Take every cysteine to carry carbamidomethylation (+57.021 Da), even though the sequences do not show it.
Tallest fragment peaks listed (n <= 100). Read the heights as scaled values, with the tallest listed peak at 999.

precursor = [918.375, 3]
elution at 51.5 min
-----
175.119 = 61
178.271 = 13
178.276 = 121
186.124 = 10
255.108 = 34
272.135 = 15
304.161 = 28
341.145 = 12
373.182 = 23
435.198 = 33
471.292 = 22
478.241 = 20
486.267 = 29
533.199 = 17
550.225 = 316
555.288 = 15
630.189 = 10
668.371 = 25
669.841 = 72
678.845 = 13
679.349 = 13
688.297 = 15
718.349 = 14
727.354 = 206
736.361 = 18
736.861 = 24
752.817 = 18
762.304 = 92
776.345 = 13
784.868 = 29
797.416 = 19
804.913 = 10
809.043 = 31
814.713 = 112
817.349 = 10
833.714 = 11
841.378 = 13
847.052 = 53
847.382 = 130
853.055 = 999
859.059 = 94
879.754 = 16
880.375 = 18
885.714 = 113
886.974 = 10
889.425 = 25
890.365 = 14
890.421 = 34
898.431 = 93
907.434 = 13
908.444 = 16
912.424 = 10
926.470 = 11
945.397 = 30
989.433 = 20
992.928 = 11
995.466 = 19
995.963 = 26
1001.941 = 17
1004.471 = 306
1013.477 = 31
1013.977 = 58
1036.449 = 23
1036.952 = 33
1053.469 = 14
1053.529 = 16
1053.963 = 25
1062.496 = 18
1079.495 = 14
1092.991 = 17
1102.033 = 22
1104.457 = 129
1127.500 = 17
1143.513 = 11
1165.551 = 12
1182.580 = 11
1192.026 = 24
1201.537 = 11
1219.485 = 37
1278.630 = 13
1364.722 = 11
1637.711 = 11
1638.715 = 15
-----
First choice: DRYDPDQVDDREQQELS[Phospho]LS[Phospho]ER [99%]
Mods: phosphorylation on S17 and phosphorylation on S19
Elemental formula: C105H167N33O50P2
Calculated monoisotopic mass: 2752.1015 Da
Intensity explained: 27%
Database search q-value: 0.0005
Measured neutral mass: 2752.103 Da
Stretches of unproven order: D1-R2, P5-D6, Q13-E15, S17-S19
Assigned peaks: 175.119 y1, 304.161 y2, 272.135 b2, 435.198 b3, 550.225 b4, 762.304 b6, 890.365 b7, 989.433 b8, 1104.457 b9, 1219.485 b10, 688.297 b11++, 752.817 b12++, 945.397 b15++, 1001.941 b16++, 373.182 y3-H3PO4, 486.267 y4-H3PO4, 776.345 y12-H3PO4++, 255.108 b2-NH3, 533.199 b4-NH3, 992.928 b16-H2O++, 1036.449 b17-H3PO4++, 1092.991 b18-H3PO4++, 885.714 parent-H3PO4+++, 341.145 internal PDQ, 1036.952 b17-H3PO4++ iso1

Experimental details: Organism: Saccharomyces cerevisiae. Proteins were subjected to digestion with trypsin. For these measurements the instrument was Orbitrap Fusion Lumos.